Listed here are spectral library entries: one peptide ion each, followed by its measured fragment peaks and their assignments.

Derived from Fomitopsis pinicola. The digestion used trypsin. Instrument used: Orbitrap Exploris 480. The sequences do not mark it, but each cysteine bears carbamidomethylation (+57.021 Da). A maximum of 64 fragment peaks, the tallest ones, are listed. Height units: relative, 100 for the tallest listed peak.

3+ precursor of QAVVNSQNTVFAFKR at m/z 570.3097
120.0807	27	immonium F
129.1020	91	?
136.0762	13	?
143.0816	18	?
147.1129	23	?
155.0822	18	?
163.1921	10	?
171.1489	19	?
172.1089	15	a2
175.1195	39	y1
191.1473	10	?
198.1225	13	?
200.1029	17	b2
202.0821	17	?
212.0415	28	?
226.5411	100	?
226.5722	23	?
240.1340	14	?
299.1736	14	b3
356.0136	12	?
521.3190	17	y4
563.3508	22	?
599.3171	15	b6
656.3479	16	y11^2+
668.3871	80	y5
705.8839	18	y12^2+
767.4585	28	y6
770.4485	12	?
868.5030	21	y7
886.5645	53	?
899.4551	19	?
945.8843	14	?
982.5433	38	y8
996.6252	13	?
997.5966	14	?
1014.6234	24	?
Confidence: 99%